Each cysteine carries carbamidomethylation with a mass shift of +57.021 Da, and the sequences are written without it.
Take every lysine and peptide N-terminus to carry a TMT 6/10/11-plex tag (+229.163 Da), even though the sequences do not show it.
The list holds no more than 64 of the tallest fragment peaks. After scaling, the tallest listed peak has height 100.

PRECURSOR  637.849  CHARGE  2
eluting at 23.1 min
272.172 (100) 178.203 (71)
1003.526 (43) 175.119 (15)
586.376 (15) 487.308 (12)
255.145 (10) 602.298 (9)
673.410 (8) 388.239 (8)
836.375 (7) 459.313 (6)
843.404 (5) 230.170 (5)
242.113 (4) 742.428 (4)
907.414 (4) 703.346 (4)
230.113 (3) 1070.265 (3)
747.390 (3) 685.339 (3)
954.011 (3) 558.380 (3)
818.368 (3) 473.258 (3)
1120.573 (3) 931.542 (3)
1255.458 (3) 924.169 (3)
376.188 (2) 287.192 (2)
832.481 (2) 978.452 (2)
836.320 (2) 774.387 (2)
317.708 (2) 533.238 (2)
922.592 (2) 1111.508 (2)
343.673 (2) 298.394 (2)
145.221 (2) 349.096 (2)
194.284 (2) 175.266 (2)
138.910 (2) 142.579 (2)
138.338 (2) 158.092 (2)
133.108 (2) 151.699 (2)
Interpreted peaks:
  272.17 y2
  1003.53 b8
  175.12 y1
  586.38 b4
  487.31 b3
  255.15 y2-NH3
  673.41 b5
  388.24 b2
  459.31 a3
  230.17 tag ion
  742.43 b6-H2O
  558.38 a4
  287.19 b1
  158.09 y1-NH3
Candidates: {"GTVVSSQDPR": "99%"}
Monoisotopic mass: 1273.6829 Da
Backbone bonds with an ion: 7 of 9
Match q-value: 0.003
Source protein: 28S rRNA (uridine-N(3))-methyltransferase (Spout1, Q3UHX9)
Protein positions: 245-254
Species: Mus musculus
Observed mass: 1273.683 Da
Order not fixed by the main ion series: S6-D8

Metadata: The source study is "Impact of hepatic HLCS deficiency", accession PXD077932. The sample material stems from Mus musculus. Experimental condition: run type: fraction series; material: liver; genotype: Hlcs floxed; time: 24 h fasted; tmt mix: eGFP-injected control and iCre-injected Hlcs liver knockout; fraction: 11. Peptides were produced with trypsin as the protease. Spectra were recorded on Orbitrap Fusion Lumos using HCD fragmentation.